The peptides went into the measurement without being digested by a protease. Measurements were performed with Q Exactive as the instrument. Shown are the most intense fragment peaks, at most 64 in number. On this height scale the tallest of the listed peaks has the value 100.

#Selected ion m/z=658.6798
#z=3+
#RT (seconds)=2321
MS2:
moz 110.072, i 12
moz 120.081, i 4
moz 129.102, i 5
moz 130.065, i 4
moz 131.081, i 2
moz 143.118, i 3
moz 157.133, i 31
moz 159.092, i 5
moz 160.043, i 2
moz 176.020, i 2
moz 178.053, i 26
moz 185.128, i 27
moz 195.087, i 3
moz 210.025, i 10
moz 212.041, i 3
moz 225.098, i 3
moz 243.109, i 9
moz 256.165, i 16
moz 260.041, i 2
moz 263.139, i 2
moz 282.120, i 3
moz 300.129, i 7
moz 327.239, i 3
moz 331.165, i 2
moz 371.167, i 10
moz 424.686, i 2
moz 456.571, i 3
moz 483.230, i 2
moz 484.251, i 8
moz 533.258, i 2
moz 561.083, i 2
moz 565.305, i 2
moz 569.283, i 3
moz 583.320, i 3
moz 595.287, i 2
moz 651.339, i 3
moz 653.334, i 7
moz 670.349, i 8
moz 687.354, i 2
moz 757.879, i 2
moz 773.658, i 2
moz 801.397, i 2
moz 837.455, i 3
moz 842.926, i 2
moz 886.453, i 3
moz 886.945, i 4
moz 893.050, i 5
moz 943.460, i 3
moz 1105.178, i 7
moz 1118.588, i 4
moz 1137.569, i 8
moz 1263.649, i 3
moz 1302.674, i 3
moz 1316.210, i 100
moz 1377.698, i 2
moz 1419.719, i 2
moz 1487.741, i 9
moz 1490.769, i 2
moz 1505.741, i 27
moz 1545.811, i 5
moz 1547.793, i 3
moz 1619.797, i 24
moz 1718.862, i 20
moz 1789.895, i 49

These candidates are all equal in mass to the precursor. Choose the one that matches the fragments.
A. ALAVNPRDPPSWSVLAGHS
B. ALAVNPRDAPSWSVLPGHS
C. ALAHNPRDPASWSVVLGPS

A

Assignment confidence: 99%
Fragment matches: 243.109 [y2 +HS] | 300.129 [y3 +G] | 371.167 [y4 +A] | 484.251 [y5 +L] | 583.320 [y6 +V] | 670.349 [y7 +S] | 943.460 [y9 +SW] | 1137.569 [y11 +PP] | 569.283 [y11++] | 1505.741 [y14 +PRD] | 1619.797 [y15 +N] | 1718.862 [y16 +V] | 1789.895 [y17 +A] | 185.128 [b2 +AL] | 256.165 [b3 +A] | 837.455 [b8] | 1118.588 [b11 +PPS] | 1490.769 [b14 +WSV] | 225.098 [y2-H2O] | 282.120 [y3-H2O] | 565.305 [y6-H2O] | 1487.741 [y14-H2O] | 801.397 [y15-H2O++] | 886.453 [y17-H2O++] | 886.945 [y17-NH3++] | 687.354 [b13-H2O++] | 157.133 [a2] | 195.087 [int(GH)] | 483.230 [int(NPRD)] | 110.072 [immonium H] | 159.092 [immonium W]